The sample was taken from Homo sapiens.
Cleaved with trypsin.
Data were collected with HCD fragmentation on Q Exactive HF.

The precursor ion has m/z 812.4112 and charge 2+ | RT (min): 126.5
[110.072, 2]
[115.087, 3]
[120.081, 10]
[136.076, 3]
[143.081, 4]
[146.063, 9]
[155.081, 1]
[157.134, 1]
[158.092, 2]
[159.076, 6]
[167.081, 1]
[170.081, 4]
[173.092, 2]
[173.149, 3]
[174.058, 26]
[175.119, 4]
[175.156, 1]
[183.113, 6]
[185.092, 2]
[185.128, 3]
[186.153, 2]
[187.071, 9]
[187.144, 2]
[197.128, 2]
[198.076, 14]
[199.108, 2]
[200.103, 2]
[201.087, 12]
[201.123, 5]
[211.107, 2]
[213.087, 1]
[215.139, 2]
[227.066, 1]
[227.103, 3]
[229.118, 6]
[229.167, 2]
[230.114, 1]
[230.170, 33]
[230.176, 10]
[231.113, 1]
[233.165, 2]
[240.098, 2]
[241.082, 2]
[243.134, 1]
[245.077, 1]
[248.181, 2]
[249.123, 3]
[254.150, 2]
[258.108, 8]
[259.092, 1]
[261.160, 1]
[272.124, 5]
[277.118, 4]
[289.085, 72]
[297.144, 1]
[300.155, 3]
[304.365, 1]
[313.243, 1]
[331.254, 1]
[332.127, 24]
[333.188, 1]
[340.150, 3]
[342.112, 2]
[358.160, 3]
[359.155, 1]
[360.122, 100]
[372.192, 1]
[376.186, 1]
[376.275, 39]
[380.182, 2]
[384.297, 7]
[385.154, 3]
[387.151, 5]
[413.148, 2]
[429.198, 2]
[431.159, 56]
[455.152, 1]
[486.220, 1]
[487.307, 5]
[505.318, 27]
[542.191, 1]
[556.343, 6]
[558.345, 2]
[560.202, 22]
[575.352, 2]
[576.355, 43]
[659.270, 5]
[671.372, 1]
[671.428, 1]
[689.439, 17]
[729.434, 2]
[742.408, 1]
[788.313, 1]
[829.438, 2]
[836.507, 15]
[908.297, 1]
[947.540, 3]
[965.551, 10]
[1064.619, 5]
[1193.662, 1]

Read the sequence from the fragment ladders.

The precursor sits at m/z 812.4112 with charge 2+, so the neutral mass is 1622.808 Da.

Take water plus a proton (19.018) as the start and read the y series from the C-terminus:
y1 376.275: +357.257 = K(+229.16)
y2 505.318: +129.043 = E
y3 576.355: +71.037 = A
y4 689.439: +113.084 = L/I
y5 836.507: +147.068 = F
y6 965.551: +129.044 = E
y7 1064.619: +99.068 = V
y8 1193.662: +129.043 = E
Mass difference, last y ion to MH+: 430.15 = a gap of unknown composition

b series (read from the N-terminus; start 1.007, a proton):
b1 174.058: +173.051 = M with the terminal +42.01
b2 289.085: +115.027 = D
b3 360.122: +71.037 = A
b4 431.159: +71.037 = A
b5 560.202: +129.043 = E
b6 659.270: +99.068 = V
b7 788.313: +129.043 = E

The matched peptide is [+42.0106]-MDAAEVEFLAEK[+229.1629], calculated mass 1622.806 Da. Caveat: nothing in these steps tells L from I.

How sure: almost certain
Annotation: internal AA-CO at 115.087 | imm F at 120.081 | internal AA at 143.081 | a1 at 146.063 | internal LA-CO at 157.134 | internal DA-CO at 159.076 | internal AE-CO at 173.092 | b1 at 174.058 | internal LA at 185.128 | internal DA at 187.071 | internal AE at 201.087 | internal EV-CO at 201.123 | internal EV-H2O at 211.107 | internal EV at 229.118 | cleaved tag at 230.170 | internal FL-CO at 233.165 | internal EF-CO at 249.123 | internal DAA at 258.108 | internal FL at 261.160 | internal AAE at 272.124 | internal EF at 277.118 | b2 at 289.085 | internal AEV at 300.155 | a3 at 332.127 | internal EVE-H2O at 340.150 | b3-H2O at 342.112 | internal EVE at 358.160 | b3 at 360.122 | internal VEF at 376.186 | y1 at 376.275 | internal DAAE at 387.151 | b4-H2O at 413.148 | internal AEVE at 429.198 | b4 at 431.159 | y2-H2O at 487.307 | y2 at 505.318 | b5-H2O at 542.191 | y3-H2O at 558.345 | b5 at 560.202 | y3 at 576.355 | b6 at 659.270 | y4-H2O at 671.428 | y4 at 689.439 | b7 at 788.313 | y5 at 836.507 | y6-H2O at 947.540 | y6 at 965.551 | y7 at 1064.619 | y8 at 1193.662